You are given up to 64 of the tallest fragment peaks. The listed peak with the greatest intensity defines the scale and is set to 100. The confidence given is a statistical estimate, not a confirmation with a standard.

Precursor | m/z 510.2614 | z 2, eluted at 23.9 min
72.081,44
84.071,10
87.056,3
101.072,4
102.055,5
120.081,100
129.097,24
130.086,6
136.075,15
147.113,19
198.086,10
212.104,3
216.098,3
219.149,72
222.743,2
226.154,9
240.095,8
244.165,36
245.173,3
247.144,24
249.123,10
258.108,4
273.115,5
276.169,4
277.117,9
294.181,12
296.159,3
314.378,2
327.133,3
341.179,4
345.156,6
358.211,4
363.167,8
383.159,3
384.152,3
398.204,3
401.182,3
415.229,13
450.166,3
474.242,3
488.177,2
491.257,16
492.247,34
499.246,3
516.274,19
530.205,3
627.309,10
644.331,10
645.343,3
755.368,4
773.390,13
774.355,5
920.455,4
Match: VFEQTGNPK
Posterior probability: 99%
Formula: C45H70N12O15; Mass error: -0.1 ppm; Bonds covered: 8 of 8; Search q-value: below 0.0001; Order not shown by the fragments: none
Peak assignments: immonium F 120.081, a(2) 219.149, immonium V 72.081, y(2) 244.165, b(2) 247.144, y(1) 147.113, y(5) 516.274, y(7) 773.390, y(4) 415.229, int. FE-28 249.123, y(6)-17 627.309, y(6) 644.331, int. FE 277.117, y(2)-18 226.154, y(1)-17 130.086, immonium E 102.055, y(8) 920.455, y(7)-18 755.368, y(3) 358.211, y(3)-17 341.179, int. EQ 258.108, immonium Q 101.072, immonium N 87.056, y(5)-17 499.246, int. NP 212.104, y(4)-17 398.204

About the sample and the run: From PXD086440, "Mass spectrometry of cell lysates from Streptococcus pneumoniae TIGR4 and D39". Species listed for the study: Streptococcus pneumoniae TIGR4 and Streptococcus pneumoniae D39. Protein digestion was performed with trypsin. Source instrument: Q Exactive HF.